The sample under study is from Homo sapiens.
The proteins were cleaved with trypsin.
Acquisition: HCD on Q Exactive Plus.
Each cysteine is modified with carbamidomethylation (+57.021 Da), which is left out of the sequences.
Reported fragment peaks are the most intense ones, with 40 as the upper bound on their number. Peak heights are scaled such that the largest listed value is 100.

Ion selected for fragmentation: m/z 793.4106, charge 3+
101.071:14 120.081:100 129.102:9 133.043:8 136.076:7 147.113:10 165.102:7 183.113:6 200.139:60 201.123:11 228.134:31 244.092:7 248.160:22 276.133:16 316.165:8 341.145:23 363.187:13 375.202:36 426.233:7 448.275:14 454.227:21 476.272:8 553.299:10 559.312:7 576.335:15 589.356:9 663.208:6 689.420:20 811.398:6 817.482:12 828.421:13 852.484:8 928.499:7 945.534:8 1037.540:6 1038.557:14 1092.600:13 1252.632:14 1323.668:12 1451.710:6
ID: NLFPENLVQACFQQIQTVTK, 99%
PTMs: only the fixed ones | Backbone bonds with an ion: 13 of 19 | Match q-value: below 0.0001 | Protein match: Excitatory amino acid transporter 2 (SLC1A2, P43004) | Residues whose order the peaks leave open: N1-L2, P4-L7, V8-Q9, T17-V18
Fragment ions:
101.071 → immonium Q
120.081 → immonium F
129.102 → y1-H2O
133.043 → immonium C(cam)
147.113 → y1
183.113 → TV-H2O internal
200.139 → a2
201.123 → TV internal
228.134 → b2
244.092 → EN internal
248.160 → y2
276.133 → FQ internal
341.145 → PEN internal
375.202 → b3
448.275 → y4
454.227 → PENL internal
553.299 → PENLV internal
559.312 → y5-NH3
576.335 → y5
689.420 → y6
811.398 → b7-NH3
817.482 → y7
828.421 → b7
928.499 → y8-NH3
945.534 → y8
1037.540 → b9-H2O
1092.600 → y9
1252.632 → y10
1323.668 → y11